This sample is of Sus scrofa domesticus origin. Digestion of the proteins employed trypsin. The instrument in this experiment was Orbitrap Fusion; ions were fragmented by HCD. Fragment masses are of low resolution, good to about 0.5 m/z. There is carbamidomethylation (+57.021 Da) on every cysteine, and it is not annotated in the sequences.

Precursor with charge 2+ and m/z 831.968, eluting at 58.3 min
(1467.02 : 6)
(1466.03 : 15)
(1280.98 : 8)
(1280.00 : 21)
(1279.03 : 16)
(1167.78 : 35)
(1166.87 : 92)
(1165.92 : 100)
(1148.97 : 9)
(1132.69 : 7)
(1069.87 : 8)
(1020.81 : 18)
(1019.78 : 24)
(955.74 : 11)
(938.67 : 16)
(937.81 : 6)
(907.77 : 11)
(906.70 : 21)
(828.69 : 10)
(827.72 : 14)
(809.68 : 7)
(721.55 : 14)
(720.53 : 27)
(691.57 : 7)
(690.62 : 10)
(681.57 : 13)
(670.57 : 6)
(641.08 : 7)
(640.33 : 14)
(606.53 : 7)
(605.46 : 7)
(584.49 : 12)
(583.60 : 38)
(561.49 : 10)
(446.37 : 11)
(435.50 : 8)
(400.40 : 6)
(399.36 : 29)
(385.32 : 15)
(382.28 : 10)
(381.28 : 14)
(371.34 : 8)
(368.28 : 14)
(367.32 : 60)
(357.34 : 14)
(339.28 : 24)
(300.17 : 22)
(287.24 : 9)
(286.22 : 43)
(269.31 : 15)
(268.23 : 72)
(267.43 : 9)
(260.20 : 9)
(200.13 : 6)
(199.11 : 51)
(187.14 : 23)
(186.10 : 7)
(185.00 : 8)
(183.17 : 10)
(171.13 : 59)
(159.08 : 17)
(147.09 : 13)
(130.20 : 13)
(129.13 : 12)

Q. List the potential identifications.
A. VVSVLPIQHEDWLK
Conf.: 99%

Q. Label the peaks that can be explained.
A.
* 147.09 = y1 +K
* 260.20 = y2 +L
* 446.37 = y3 +W
* 561.49 = y4 +D
* 827.72 = y6 +HE
* 1165.92 = y9 +PIQ
* 583.60 = y9²⁺
* 199.11 = b2 +VV
* 286.22 = b3 +S
* 385.32 = b4 +V
* 129.13 = y1-H2O
* 130.20 = y1-NH3
* 268.23 = b3-H2O
* 367.32 = b4-H2O
* 171.13 = a2
* 357.34 = a4
* 690.62 = y5 or b7-H2O
* 955.74 = b9-H2O or y7
* 159.08 = immonium W
* 368.28 = b4-H2O isotope
* 828.69 = y6 isotope
* 1166.87 = y9 isotope

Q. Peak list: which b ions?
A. b2, b3 and b4.

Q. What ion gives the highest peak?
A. That's y9 at m/z 1165.92, in other words the last 9 residues (PIQHEDWLK), charge 1+.

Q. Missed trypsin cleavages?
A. The peptide contains none.

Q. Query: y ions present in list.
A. y1, y2, y3, y4, y6 and y9.